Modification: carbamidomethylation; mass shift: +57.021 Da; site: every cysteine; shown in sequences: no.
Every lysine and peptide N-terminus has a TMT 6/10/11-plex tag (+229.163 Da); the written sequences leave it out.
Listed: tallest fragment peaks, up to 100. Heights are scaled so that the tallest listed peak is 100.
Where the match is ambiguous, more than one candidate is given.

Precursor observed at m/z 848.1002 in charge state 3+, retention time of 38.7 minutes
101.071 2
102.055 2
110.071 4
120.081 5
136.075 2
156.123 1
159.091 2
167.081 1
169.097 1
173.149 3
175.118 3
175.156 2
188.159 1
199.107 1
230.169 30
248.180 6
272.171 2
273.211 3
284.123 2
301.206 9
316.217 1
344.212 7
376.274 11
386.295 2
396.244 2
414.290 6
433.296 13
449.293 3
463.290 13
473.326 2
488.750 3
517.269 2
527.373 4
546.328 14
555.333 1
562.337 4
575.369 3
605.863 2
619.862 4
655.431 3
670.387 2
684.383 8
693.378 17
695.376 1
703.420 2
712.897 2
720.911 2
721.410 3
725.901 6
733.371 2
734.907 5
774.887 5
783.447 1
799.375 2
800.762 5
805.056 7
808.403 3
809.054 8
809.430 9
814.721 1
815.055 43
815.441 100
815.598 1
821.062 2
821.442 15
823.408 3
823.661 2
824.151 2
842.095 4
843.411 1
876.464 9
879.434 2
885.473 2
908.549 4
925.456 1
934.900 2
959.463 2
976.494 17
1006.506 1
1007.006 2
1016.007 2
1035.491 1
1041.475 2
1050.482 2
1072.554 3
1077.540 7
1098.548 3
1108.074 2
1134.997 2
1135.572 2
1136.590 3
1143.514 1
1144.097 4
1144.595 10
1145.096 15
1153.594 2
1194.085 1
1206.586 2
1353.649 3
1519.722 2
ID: AIIQNRPS[Phospho]FETPADMEGK
Probability: 99%
PTMs: phosphorylation on S8
Calculated monoisotopic mass: 2541.2704 Da
Intensity explained: 60%
Backbone bonds with an ion: 15 of 17
Peak identities: 815.441 -> p-H3PO4+++, 230.169 -> intact tag, 693.378 -> y(4)+, 976.494 -> y(7)+, 546.328 -> b(8)-H3PO4++, 463.290 -> b(6)++, 433.296 -> y(2)+, 376.274 -> y(1)+, 876.464 -> b(14)-H3PO4++, 301.206 -> b(1)+, 684.383 -> b(10)-H3PO4++, 1077.540 -> y(8)+, 414.290 -> b(2)+, 120.081 -> imm. F, 734.907 -> b(11)-H3PO4++, 774.887 -> b(11)-H2O++, 527.373 -> b(3)+, 619.862 -> b(9)-H3PO4++, 842.095 -> p-H2O+++, 562.337 -> y(3)+, 908.549 -> b(6)-NH3+, 273.211 -> a(1)+, 823.408 -> b(12)-H2O++, 488.750 -> y(7)++, 808.403 -> y(5)+, 655.431 -> b(4)+, 1072.554 -> y(17)-H3PO4++, 1353.649 -> y(10)+, 1016.007 -> y(16)-H3PO4++, 733.371 -> b(10)++, 284.123 -> internal-PAD, 1519.722 -> y(12)-H3PO4+, 1007.006 -> b(16)-H3PO4++ isotope, 1206.586 -> y(9)+, 879.434 -> y(6)+, 101.071 -> imm. Q, 959.463 -> y(7)-NH3+, 386.295 -> a(2)+, 102.055 -> imm. E, 169.097 -> internal-PA, 925.456 -> b(14)++, 199.107 -> internal-TP, 1006.506 -> b(16)-H3PO4++

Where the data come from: The sample analysed here came from Danio rerio. Experimental condition: material: liver; extract: IMAC phosphopeptide enrichment; tmt mix: wild type and elovl6 knockout livers. The peptides come from proteins digested with trypsin. The peptide ions were fragmented by HCD; the mass spectrometer was Q Exactive Plus.